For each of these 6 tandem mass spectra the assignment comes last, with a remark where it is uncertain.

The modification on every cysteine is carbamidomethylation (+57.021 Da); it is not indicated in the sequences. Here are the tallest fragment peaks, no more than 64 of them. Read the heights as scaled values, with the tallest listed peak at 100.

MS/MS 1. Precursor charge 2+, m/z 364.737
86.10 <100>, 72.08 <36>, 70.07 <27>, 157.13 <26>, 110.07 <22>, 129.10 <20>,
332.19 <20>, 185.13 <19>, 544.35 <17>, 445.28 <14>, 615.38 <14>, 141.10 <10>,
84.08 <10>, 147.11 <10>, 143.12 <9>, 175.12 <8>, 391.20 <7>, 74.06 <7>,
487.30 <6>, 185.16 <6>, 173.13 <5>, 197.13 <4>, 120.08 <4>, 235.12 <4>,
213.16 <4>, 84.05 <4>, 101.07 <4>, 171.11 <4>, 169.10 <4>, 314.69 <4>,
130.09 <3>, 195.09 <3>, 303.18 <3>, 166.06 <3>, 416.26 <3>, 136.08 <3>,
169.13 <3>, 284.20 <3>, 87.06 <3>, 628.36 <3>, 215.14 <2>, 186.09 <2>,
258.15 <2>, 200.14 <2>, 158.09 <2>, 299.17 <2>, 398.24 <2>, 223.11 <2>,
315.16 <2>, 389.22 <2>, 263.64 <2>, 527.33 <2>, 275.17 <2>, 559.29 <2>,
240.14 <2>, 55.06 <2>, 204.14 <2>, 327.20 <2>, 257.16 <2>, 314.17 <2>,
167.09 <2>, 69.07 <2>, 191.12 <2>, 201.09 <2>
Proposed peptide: LAVIGQK
Reliability: 0.95
Calculated mass: 727.4592 Da
Protein: Dihydrolipoamide acetyltransferase component of pyruvate dehydrogenase complex (dlaT, A0ABY3Z7Y8)
Residues the ladder does not order: none
Fragment ions: {"147.11": "y1", "275.17": "y2", "332.19": "y3", "445.28": "y4", "544.35": "y5", "615.38": "y6", "185.13": "b2", "284.20": "b3", "129.10": "y1-H2O", "130.09": "y1-NH3", "257.16": "y2-H2O", "258.15": "y2-NH3", "157.13": "a2", "143.12": "int(AV-CO)", "158.09": "int(GQ-CO)", "171.11": "int(AV)", "185.16": "int(VI-CO)", "186.09": "int(GQ)", "213.16": "int(VI)", "299.17": "int(IGQ)", "398.24": "int(VIGQ)", "72.08": "imm V", "84.05": "imm Q-NH3", "84.08": "imm K-NH3", "86.10": "imm L/I", "101.07": "imm Q"}

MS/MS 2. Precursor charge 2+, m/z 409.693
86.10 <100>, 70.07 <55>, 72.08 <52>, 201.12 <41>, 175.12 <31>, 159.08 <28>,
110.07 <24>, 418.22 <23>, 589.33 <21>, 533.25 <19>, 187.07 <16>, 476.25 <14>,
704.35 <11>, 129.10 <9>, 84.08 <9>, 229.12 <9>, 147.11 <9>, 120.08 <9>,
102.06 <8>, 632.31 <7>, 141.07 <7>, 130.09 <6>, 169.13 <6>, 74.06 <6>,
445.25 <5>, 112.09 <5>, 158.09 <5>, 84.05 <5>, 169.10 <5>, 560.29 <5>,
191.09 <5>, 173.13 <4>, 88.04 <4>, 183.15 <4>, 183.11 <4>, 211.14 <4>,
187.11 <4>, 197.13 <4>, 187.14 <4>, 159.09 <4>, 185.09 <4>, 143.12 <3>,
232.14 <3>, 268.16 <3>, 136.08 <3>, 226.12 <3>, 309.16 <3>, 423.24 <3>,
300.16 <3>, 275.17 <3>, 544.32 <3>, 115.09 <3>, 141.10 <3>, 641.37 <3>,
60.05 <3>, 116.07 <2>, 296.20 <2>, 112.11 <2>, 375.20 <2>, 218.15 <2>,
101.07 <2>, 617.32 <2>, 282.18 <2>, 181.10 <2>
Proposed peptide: DAVDWGR
Reliability: 0.75
Fragment ions: {"175.12": "y1", "232.14": "y2", "418.22": "y3", "533.25": "y4", "632.31": "y5", "187.07": "b2", "158.09": "y1-NH3", "88.04": "a1", "159.08": "a2", "72.08": "imm V", "112.09": "imm R-NH3", "159.09": "imm W"}

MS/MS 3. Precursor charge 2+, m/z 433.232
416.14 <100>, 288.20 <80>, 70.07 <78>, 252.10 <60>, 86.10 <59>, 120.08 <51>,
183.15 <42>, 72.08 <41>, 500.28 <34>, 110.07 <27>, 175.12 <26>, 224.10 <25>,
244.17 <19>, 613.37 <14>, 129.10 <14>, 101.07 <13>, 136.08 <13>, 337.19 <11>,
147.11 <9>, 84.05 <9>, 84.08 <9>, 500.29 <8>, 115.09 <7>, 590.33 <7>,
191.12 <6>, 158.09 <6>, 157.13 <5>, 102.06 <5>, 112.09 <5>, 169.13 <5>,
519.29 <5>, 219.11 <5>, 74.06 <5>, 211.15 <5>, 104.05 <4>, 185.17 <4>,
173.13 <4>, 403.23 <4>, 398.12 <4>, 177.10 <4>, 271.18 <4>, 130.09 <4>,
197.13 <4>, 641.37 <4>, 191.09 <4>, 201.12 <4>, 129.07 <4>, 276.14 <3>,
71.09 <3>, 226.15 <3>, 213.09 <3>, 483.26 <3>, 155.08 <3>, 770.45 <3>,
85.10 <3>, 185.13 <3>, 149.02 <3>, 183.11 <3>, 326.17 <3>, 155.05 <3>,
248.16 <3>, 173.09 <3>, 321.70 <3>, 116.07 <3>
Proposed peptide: GAFAFQPK
Reliability: 0.65
Fragment ions: {"147.11": "y1", "244.17": "y2", "519.29": "y4", "590.33": "y5", "129.07": "b2", "276.14": "b3", "129.10": "y1-H2O", "130.09": "y1-NH3", "226.15": "y2-H2O", "101.07": "a2", "70.07": "imm P", "84.05": "imm Q-NH3", "84.08": "imm K-NH3", "120.08": "imm F"}

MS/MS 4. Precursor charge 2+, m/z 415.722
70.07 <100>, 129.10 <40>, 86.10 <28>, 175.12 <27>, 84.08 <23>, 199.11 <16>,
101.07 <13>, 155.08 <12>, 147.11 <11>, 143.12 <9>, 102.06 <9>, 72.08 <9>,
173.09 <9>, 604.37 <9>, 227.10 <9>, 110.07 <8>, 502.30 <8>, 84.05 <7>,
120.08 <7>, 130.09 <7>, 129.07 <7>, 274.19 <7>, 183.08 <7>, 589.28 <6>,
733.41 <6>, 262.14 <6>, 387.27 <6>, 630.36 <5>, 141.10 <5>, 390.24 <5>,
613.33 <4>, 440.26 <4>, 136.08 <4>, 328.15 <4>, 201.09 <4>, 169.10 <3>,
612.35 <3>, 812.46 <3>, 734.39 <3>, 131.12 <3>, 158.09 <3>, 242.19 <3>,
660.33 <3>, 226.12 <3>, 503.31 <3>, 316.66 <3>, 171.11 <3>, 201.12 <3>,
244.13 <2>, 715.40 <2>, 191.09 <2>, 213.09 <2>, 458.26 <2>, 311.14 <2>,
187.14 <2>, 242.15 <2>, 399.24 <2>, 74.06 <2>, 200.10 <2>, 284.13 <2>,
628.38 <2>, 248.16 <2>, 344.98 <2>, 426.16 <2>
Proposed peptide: EAQDLVR
Reliability: 0.90
Calculated mass: 829.4294 Da
Protein: Tryptophan synthase alpha chain (trpA, A0ABY3Z9Y0)
Residues the ladder does not order: E1-A2
Fragment ions: {"175.12": "y1", "274.19": "y2", "387.27": "y3", "502.30": "y4", "630.36": "y5", "201.09": "b2", "158.09": "y1-NH3", "612.35": "y5-H2O", "613.33": "y5-NH3", "183.08": "b2-H2O", "311.14": "b3-H2O", "426.16": "b4-H2O", "102.06": "a1", "173.09": "a2", "72.08": "imm V", "84.05": "imm E-H2O", "86.10": "imm L/I", "101.07": "imm Q"}

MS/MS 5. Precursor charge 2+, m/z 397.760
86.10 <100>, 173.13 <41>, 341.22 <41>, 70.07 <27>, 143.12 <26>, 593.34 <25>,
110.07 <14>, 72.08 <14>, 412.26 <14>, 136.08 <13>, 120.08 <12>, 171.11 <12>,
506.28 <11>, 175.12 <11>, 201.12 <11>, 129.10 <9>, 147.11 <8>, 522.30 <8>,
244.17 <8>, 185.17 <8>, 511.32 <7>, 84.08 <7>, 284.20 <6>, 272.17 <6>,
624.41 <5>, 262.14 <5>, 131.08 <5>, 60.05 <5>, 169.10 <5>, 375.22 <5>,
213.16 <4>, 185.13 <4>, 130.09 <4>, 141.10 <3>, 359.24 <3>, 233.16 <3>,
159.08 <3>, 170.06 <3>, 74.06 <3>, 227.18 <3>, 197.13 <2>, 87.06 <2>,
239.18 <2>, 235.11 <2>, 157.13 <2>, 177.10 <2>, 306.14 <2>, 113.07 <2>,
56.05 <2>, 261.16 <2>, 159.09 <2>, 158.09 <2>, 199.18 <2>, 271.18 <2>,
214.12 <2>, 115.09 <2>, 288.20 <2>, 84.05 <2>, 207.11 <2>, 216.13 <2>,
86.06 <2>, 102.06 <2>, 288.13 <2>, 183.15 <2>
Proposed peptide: GLIVAPPK
Reliability: 0.90
Calculated mass: 793.5062 Da
Protein: Transcription termination factor Rho (rho, A0ABY3YY75)
Residues the ladder does not order: G1-L2
Fragment ions: {"147.11": "y1", "244.17": "y2", "341.22": "y3", "412.26": "y4", "511.32": "y5", "624.41": "y6", "171.11": "b2", "284.20": "b3", "129.10": "y1-H2O", "130.09": "y1-NH3", "143.12": "a2", "141.10": "int(AP-CO)", "169.10": "int(AP)", "185.17": "int(IV-CO)", "199.18": "int(LI-CO)", "213.16": "int(IV)", "227.18": "int(LI)", "70.07": "imm P", "72.08": "imm V", "84.08": "imm K-NH3", "86.10": "imm L/I"}

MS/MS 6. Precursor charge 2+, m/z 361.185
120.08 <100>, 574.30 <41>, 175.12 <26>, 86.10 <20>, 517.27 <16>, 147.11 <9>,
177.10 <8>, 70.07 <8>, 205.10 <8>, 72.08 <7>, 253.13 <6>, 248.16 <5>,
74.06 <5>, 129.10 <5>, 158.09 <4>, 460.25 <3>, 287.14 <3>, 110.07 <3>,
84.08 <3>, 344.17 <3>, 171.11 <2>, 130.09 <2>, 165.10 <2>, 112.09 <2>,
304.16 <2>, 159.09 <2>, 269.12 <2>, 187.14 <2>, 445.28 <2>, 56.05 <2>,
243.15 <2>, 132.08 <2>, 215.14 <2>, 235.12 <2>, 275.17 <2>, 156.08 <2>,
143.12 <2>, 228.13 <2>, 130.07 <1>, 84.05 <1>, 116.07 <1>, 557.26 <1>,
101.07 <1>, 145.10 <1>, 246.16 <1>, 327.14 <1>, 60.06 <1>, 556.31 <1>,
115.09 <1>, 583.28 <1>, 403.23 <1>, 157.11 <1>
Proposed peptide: FGGGVER
Reliability: 0.98
Calculated mass: 720.3555 Da
Protein: DUF3710 domain-containing protein (SRIMR7_09885, A0ABY3YWY0)
Residues the ladder does not order: none
Fragment ions: {"175.12": "y1", "304.16": "y2", "403.23": "y3", "460.25": "y4", "517.27": "y5", "574.30": "y6", "205.10": "b2", "157.11": "y1-H2O", "158.09": "y1-NH3", "287.14": "y2-NH3", "177.10": "a2", "72.08": "imm V", "84.05": "imm E-H2O", "112.09": "imm R-NH3", "120.08": "imm F"}

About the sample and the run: Organism(s): Streptomyces rimosus subsp. rimosus. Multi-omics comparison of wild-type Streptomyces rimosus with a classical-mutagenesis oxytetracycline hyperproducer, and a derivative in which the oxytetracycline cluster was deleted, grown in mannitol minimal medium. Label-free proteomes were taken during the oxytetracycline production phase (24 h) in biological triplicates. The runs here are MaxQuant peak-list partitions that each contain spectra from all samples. The peptides come from proteins digested with trypsin. Instrument used: Q Exactive HF. Fragment m/z values are singly charged equivalents where a charge could be assigned, and as recorded otherwise.